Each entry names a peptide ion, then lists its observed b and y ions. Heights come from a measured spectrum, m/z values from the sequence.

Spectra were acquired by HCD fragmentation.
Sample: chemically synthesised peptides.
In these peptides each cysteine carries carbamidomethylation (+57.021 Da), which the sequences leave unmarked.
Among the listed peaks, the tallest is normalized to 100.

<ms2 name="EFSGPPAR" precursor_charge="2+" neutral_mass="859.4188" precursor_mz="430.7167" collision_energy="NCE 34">
<mz>731.383 584.315 497.283 440.262 343.209 277.118 249.145 246.156 220.634 175.119</mz>
<h>3 100 47 58 52 3 2 8 39 49</h>
<ann>"y7" "y6" "y5" "y4" "y3" "b2" "y5^2" "y2" "y4^2" "y1"</ann>
</ms2>

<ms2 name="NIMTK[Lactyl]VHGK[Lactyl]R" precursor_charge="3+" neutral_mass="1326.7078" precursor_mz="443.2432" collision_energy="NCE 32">
<mz>969.548 868.500 668.384 569.315 550.798 485.277 460.222 448.737 434.754 380.207 375.235 359.175 334.696 285.161 228.134 216.632 175.119</mz>
<h>6 10 36 40 100 47 1 1 46 5 8 11 10 3 21 1 54</h>
<ann>"y7" "y6" "y5" "y4" "y8^2" "y7^2" "b4" "b7^2" "y6^2" "b6^2" "y2" "b3" "y5^2" "y4^2" "b2" "y3^2" "y1"</ann>
</ms2>

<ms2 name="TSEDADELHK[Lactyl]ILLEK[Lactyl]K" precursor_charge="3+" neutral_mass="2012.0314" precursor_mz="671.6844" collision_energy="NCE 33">
<mz>1509.852 1394.825 1265.783 1152.699 1015.640 956.499 912.983 848.462 815.524 790.948 755.430 702.440 697.916 633.395 589.356 576.853 476.271 433.157 347.229 189.087 147.113</mz>
<h>4 3 8 30 36 21 33 48 31 32 15 42 10 8 37 23 31 4 100 64 36</h>
<ann>"y11" "y10" "y9" "y8" "y7" "y15^2" "y14^2" "y13^2" "y6" "y12^2" "y11^2" "y5" "y10^2" "y9^2" "y4" "y8^2" "y3" "b4" "y2" "b2" "y1"</ann>
</ms2>

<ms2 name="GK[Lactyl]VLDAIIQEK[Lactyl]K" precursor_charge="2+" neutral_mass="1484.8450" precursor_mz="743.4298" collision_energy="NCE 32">
<mz>1339.747 1228.715 1139.631 1129.646 1016.562 1010.588 901.535 882.529 830.498 769.445 717.414 656.361 604.330 585.324 570.319 476.271 470.297 451.271 357.213 347.229 258.145 147.113</mz>
<h>1 16 1 29 23 1 13 1 8 3 23 5 14 1 1 10 4 1 43 16 100 14</h>
<ann>"b11" "y10" "b10" "y9" "y8" "b9" "y7" "b8" "y6" "b7" "y5" "b6" "y4" "b5" "b10^2" "y3" "b4" "y7^2" "b3" "y2" "b2" "y1"</ann>
</ms2>

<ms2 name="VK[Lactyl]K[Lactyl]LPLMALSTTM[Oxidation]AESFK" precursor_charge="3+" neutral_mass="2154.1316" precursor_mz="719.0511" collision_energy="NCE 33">
<mz>1332.617 1201.577 1130.540 1025.606 1017.456 954.569 930.424 829.376 823.529 728.328 710.445 613.392 581.293 513.307 510.256 509.232 500.308 477.788 415.192 412.268 381.213 355.726 300.192 294.181 147.113</mz>
<h>9 18 23 33 79 14 49 31 60 27 27 100 19 18 12 7 57 21 8 59 27 77 17 18 29</h>
<ann>"y12" "y11" "y10" "b8" "y9" "b7" "y8" "y7" "b6" "y6" "b5" "b4" "y5" "b8^2" "y4" "y9^2" "b3" "b7^2" "y7^2" "b6^2" "y3" "b5^2" "b2" "y2" "y1"</ann>
</ms2>

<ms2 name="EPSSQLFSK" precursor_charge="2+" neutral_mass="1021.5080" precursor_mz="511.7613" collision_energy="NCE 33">
<mz>622.356 529.225 494.297 447.240 401.167 381.213 227.103 147.113</mz>
<h>73 11 95 27 30 14 12 100</h>
<ann>"y5" "b5" "y4" "y8^2" "b4" "y3" "b2" "y1"</ann>
</ms2>

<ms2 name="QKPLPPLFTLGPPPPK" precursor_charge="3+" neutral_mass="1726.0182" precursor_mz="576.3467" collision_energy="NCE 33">
<mz>1163.682 1066.630 1022.603 953.545 921.556 806.477 774.487 705.429 687.413 630.871 592.345 564.350 535.324 511.805 467.298 461.281 438.271 387.747 354.214 353.218 341.218 331.205 282.679 268.166 257.161 244.166 171.113 147.113</mz>
<h>5 6 5 36 4 43 14 36 5 13 100 14 58 6 3 5 77 7 3 3 53 18 5 13 4 20 6 15</h>
<ann>"y11" "y10" "b9" "y9" "b8" "y8" "b7" "y7" "y13^2" "y12^2" "y6" "b5" "y5" "b9^2" "b4" "b8^2" "y4" "b7^2" "b3" "y7^2" "y3" "b6^2" "b5^2" "y5^2" "b2" "y2" "y3^2" "y1"</ann>
</ms2>

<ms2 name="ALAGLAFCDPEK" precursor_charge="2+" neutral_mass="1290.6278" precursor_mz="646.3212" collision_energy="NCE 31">
<mz>1107.514 1036.477 979.455 919.434 866.371 795.334 648.266 644.377 554.261 497.308 488.235 426.271 373.208 313.187 276.155 256.166 185.128 147.113</mz>
<h>37 32 9 4 49 15 5 3 6 1 15 2 41 32 20 13 100 50</h>
<ann>"y10" "y9" "y8" "b9" "y7" "y6" "y5" "b7" "y10^2" "b6" "y4" "b5" "y3" "b4" "y2" "b3" "b2" "y1"</ann>
</ms2>

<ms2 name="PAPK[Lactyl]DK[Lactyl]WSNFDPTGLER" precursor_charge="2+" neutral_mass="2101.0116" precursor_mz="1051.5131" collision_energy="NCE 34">
<mz>1636.760 1521.733 1321.617 1135.538 1048.506 967.488 967.468 934.463 787.394 672.367 581.293 474.267 466.266 304.162 175.119 169.097</mz>
<h>16 10 25 34 12 14 14 7 9 100 4 5 3 3 15 7</h>
<ann>"y13" "y12" "y11" "y10" "y9" "b7" "y15^2" "y8" "y7" "y6" "b5" "y4" "b4" "y2" "y1" "b2"</ann>
</ms2>

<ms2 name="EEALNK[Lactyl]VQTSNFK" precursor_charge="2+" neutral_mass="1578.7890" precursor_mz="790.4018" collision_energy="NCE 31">
<mz>1321.711 1250.674 1172.579 1137.590 1023.547 823.431 757.373 724.362 717.349 661.359 596.304 569.299 557.257 543.277 495.256 412.219 408.224 330.130 294.181 259.092 147.113</mz>
<h>3 45 8 43 48 74 9 84 44 20 78 44 16 8 64 8 27 100 26 19 71</h>
<ann>"y11" "y10" "b10" "y9" "y8" "y7" "b6" "y6" "b12^2" "y11^2" "y5" "y9^2" "b5" "b9^2" "y4" "y7^2" "y3" "b3" "y2" "b2" "y1"</ann>
</ms2>

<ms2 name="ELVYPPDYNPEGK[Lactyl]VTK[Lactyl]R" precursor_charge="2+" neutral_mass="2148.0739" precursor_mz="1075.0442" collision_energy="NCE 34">
<mz>1807.886 1644.823 1547.770 1450.717 1335.690 1172.627 1058.584 961.531 904.447 832.489 822.915 814.398 775.467 774.389 575.351 529.796 505.266 476.283 375.235 342.202 243.134 175.119</mz>
<h>4 49 24 9 18 13 40 2 1 11 100 3 1 7 3 3 1 4 2 18 42 6</h>
<ann>"y14" "y13" "y12" "y11" "y10" "y9" "y8" "y7" "y14^2" "y6" "y13^2" "b7" "y5" "y12^2" "y4" "y8^2" "b4" "y3" "y2" "b3" "b2" "y1"</ann>
</ms2>